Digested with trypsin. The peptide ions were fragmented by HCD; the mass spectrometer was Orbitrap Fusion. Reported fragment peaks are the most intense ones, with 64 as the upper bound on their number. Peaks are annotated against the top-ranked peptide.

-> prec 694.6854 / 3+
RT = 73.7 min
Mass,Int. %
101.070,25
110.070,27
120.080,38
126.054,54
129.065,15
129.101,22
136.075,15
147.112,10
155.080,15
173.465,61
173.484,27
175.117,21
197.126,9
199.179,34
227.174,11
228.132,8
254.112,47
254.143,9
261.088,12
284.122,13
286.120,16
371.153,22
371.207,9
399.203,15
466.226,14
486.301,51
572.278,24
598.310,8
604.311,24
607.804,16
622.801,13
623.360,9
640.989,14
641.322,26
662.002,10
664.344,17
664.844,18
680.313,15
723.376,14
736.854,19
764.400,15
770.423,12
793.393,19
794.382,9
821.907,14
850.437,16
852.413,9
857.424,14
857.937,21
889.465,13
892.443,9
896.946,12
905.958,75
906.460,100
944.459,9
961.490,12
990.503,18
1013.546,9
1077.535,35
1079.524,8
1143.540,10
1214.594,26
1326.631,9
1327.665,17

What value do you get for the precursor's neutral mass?
That works out to 2081.034 Da: (m/z − 1.00728) × 3.

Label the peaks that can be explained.
101.070 (Q immonium), 110.070 (H immonium), 120.080 (F immonium), 136.075 (Y immonium), 175.117 (y1+), 254.112 (b2-H2O+), 284.122 (internal-PAD), 371.153 (internal-PADS), 486.301 (y4+), 604.311 (y16+++), 607.804 (y10++), 623.360 (y5+), 664.344 (y11++), 664.844 (y11++ iso1), 764.400 (y13++), 770.423 (y6+), 821.907 (y14++), 850.437 (b8-H2O+), 857.424 (y15++), 896.946 (y16-H2O++), 905.958 (y16++), 906.460 (y16++ iso1), 990.503 (y8+), 1077.535 (y9+), 1214.594 (y10+), 1327.665 (y11+)

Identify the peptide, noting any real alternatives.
{"[Acetyl]-TQPADSILHSGYFHPTLR": "confident, 99%"}